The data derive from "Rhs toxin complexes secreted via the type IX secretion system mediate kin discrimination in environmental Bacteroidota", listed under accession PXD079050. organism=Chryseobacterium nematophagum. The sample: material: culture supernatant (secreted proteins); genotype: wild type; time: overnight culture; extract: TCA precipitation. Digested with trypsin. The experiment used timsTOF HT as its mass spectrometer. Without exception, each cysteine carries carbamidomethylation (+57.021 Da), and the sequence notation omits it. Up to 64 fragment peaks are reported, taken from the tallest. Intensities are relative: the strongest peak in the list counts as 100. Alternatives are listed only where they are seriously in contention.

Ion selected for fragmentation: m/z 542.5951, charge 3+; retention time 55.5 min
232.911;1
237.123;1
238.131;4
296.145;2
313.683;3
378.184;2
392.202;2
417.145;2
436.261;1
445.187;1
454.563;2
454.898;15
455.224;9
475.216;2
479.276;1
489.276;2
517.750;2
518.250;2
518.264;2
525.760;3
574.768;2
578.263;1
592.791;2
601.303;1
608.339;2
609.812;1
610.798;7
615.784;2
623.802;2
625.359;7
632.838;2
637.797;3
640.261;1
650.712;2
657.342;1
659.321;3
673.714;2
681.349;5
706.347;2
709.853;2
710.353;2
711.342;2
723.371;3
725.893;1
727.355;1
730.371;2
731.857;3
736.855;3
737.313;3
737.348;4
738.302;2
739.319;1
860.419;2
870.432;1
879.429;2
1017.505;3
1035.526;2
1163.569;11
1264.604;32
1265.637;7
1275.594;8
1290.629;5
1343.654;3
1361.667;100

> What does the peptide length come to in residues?
12 residues.

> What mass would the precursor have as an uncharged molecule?
In daltons, 1624.763, from (m/z − 1.00728) × 3.

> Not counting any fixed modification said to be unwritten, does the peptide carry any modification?
No reportable modification.

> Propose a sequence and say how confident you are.
YTPTEFFDFFRR
Estimated probability: 0.99

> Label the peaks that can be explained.
a2 at 237.123 | int. PTEF at 475.216 | y4-NH3 at 608.339 | y9-H2O++ at 623.802 | y4 at 625.359 | y5-NH3 at 723.371 | y11++ at 731.857 | int. PTEFFD at 737.313 | b6 at 739.319 | y6-NH3 at 870.432 | y7-NH3 at 1017.505 | y8 at 1163.569 | y9 at 1264.604 | y10-H2O at 1343.654 | y10 at 1361.667

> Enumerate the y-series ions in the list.
y4, y8, y9, y10 and y11.